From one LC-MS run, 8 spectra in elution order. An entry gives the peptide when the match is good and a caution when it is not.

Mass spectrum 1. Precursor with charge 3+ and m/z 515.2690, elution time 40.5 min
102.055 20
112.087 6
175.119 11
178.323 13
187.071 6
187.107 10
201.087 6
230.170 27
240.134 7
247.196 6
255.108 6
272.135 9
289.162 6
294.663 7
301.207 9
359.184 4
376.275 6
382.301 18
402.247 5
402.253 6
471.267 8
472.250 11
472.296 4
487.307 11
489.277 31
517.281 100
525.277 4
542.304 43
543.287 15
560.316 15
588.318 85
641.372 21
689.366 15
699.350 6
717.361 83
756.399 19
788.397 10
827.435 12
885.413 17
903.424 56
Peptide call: (tmt)-ATDAEADVAS(-h2o)LNR
Confidence: 60%
Alternatives: none
Fragment annotation: 102.055: E immonium; 112.087: R-17 immonium; 175.119: y1; 187.071: int. DA; 201.087: int. AE; 230.170: tag ion; 240.134: int. VAS(-h2o); 272.135: y2-17; 289.162: y2; 301.207: b1; 402.247: y3; 402.253: b2; 471.267: y4; 517.281: b3; 525.277: y5-17; 542.304: y5; 588.318: b4; 641.372: y6; 689.366: a5; 699.350: b5-18; 717.361: b5; 756.399: y7; 788.397: b6; 827.435: y8; 885.413: b7-18; 903.424: b7

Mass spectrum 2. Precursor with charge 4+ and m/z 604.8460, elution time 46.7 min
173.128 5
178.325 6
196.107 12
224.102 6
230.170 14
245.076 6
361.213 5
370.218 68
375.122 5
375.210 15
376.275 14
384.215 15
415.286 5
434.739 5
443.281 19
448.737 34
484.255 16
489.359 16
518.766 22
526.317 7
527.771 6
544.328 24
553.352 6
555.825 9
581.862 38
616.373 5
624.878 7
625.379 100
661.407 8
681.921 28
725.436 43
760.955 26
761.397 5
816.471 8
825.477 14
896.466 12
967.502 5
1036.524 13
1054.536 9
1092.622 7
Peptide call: (tmt)-GGVTGS(-h2o)PEASISGSK(tmt)GDLK(tmt)
Confidence: 80%
Alternatives: none
Fragment annotation: 224.102: int. GS(-h2o)P; 230.170: tag ion; 376.275: y1; 415.286: a3; 443.281: b3; 489.359: y2; 526.317: b4-18; 544.328: b4; 553.352: y6^2; 581.862: y7^2; 616.373: y8-18^2; 625.379: y8^2; 661.407: y4; 681.921: y9^2; 725.436: y10^2; 760.955: y11^2; 816.471: y12-18^2; 825.477: y12^2; 896.466: b8; 967.502: b9; 1036.524: b10-18; 1054.536: b10

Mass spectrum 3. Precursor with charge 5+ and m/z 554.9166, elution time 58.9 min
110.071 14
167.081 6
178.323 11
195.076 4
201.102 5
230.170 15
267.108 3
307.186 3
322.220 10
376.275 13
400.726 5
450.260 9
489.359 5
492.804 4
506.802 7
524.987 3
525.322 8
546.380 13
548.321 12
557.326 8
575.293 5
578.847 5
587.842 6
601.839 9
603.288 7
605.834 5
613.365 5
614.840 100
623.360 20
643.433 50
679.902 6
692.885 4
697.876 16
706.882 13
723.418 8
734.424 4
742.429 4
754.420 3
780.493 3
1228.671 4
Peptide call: (tmt)-LGRDEVLTDPSLAS(-h2o)PVEHPGLK(tmt)
Confidence: 70%
Alternatives: (tmt)-LGRDEVLTDPSLASPVE(-h2o)HPGLK(tmt) (confidence 15%)
The doubt is over which residue is modified.
Fragment annotation, taking the likeliest candidate: 110.071: H immonium; 167.081: int. S(-h2o)P; 230.170: tag ion; 267.108: int. EH; 322.220: y4^2; 376.275: y1; 400.726: b5^2; 450.260: b6^2; 489.359: y2; 506.802: b7^2; 546.380: y3; 548.321: b8-18^2; 557.326: b8^2; 587.842: y9^2; 605.834: b9-18^2; 614.840: b9^2; 623.360: y10^2; 643.433: y4; 679.902: y11^2; 697.876: b11-18^2; 706.882: b11^2; 723.418: y12^2; 754.420: b12-18^2; 780.493: y5; 1228.671: b9

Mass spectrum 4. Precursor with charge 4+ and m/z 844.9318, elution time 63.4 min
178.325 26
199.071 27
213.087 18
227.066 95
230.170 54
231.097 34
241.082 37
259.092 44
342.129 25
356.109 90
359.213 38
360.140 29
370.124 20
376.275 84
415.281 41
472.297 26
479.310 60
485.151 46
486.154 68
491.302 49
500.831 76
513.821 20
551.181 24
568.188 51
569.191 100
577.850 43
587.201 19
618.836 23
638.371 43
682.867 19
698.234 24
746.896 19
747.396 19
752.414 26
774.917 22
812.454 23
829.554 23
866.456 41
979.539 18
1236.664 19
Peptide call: (tmt)-ELK(tmt)QC(mmts)QQQADEVTEIM(ox)LNNFDK(tmt) as its M+3 isotope
Confidence: 80%
Alternatives: none
Fragment annotation: 230.170: tag ion; 359.213: b1; 376.275: y1; 415.281: b3^2; 472.297: b2; 479.310: b4^2; 491.302: y2; 638.371: y3; 752.414: y4; 829.554: b3; 866.456: y5; 979.539: y6

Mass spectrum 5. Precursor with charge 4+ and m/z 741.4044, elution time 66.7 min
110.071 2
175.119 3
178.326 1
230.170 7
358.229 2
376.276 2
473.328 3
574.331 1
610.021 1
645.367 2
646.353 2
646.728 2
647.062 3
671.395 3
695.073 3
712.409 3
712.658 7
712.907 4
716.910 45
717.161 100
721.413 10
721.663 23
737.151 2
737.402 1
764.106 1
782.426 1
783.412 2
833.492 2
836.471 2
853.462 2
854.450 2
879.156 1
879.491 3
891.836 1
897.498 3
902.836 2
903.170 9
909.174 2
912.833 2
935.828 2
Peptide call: (tmt)-QLEEES(ph)K(tmt)AK(tmt)NALAHALQSAR as its M+1 isotope
Confidence: 50%
Alternatives: (tmt)-QLEEES(ph)K(tmt)AK(tmt)N(deam)ALAHALQSAR (confidence 35%)
Deamidation and a 13C precursor both add about 1 Da.
Fragment annotation, taking the likeliest candidate: 110.071: H immonium; 175.119: y1; 230.170: tag ion; 358.229: b1; 574.331: y5; 645.367: y6; 782.426: y7; 853.462: y8

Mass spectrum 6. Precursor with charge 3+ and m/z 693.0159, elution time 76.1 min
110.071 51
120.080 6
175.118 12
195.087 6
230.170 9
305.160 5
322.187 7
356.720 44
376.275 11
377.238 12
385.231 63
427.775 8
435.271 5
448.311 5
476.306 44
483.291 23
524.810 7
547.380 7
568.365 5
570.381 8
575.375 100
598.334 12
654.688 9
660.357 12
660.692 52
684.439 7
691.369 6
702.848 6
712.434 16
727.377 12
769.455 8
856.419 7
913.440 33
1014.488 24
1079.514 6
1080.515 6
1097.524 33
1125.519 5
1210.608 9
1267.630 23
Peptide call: (tmt)-FVVHGLT(ph)TGEQ(deam)YIFR
Confidence: 90%
Alternatives: none
Elemental formula: C91[13C]4H143N21[15N]O28P; Matched intensity: 84%
Fragment annotation: 110.071: H immonium; 120.080: F immonium; 175.118: y1; 195.087: int. HG; 230.170: tag ion; 305.160: y2-17; 322.187: y2; 356.720: b4^2; 377.238: b1; 385.231: b5^2; 435.271: y3; 448.311: a2; 476.306: b2; 483.291: b7-98^2; 547.380: a3; 575.375: b3; 598.334: y4; 660.357: p-98^3; 684.439: a4; 691.369: b11-98^2; 702.848: y12-98^2; 712.434: b4; 727.377: y5; 769.455: b5; 856.419: y6; 913.440: y7; 1014.488: y8; 1097.524: y9-98; 1210.608: y10-98; 1267.630: y11-98

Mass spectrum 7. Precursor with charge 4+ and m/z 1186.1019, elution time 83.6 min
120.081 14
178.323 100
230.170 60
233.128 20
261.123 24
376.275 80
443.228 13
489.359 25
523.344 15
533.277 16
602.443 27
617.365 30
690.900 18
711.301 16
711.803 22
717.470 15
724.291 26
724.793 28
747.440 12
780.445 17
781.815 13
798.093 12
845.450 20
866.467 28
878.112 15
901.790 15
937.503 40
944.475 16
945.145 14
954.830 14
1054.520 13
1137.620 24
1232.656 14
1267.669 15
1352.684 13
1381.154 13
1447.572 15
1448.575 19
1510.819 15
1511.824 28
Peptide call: (tmt)-TSDSK(tmt)EEIK(tmt)EPES(ph)FNAAAQEAEAPYISIAC(mmts)DLIK(tmt) as its M+1 isotope
Confidence: 45%
Alternatives: (tmt)-TSDS(ph)K(tmt)EEIK(tmt)EPESFNAAAQEAEAPYISIAC(mmts)DLIK(tmt) as its M+1 isotope (confidence 30%); (tmt)-TSDSK(tmt)EEIK(tmt)EPES(ph)FN(deam)AAAQEAEAPYISIAC(mmts)DLIK(tmt) (confidence 10%)
Fragment annotation, taking the likeliest candidate: 120.081: F immonium; 230.170: tag ion; 376.275: y1; 489.359: y2; 533.277: b3; 602.443: y3; 717.470: y4; 866.467: y5; 937.503: y6; 1137.620: y8; 1510.819: y11; 1511.824: y11 13C

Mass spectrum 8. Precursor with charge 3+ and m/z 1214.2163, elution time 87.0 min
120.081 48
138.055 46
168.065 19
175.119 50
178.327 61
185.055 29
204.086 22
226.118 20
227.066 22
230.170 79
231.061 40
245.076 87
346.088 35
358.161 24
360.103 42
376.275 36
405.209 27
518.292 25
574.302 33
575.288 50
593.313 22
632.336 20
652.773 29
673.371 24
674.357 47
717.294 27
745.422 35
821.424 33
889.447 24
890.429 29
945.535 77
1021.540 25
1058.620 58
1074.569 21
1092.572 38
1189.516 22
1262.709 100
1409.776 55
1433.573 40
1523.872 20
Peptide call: (tmt)-Q(deam)TDVSEDS(ph)DDEVDEDEIFGFISLLNLTER
Confidence: 85%
Alternatives: none
Elemental formula: C149[13C]4H236N34[15N]O65P; Matched intensity: 62%
Fragment annotation: 120.081: F immonium; 175.119: y1; 227.066: int. ED-18; 230.170: tag ion; 231.061: int. DD; 245.076: int. ED; 358.161: int. DEI; 360.103: int. DDE; 405.209: y3; 518.292: y4; 575.288: b3; 632.336: y5; 674.357: b4; 745.422: y6; 890.429: b6; 945.535: y8; 1058.620: y9; 1262.709: y11; 1409.776: y12; 1433.573: b11-98

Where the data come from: Species of origin: Mus musculus. Recorded for this sample: strain: C57BL/6J; material: quadriceps muscle; extract: TiO2 phosphopeptide enrichment (acetyl-lysine flow-through); sex: female; mixed groups: young, aged, aged + Corylin, pooled reference. Digestion protease: trypsin. Instrument used: Orbitrap Fusion Lumos.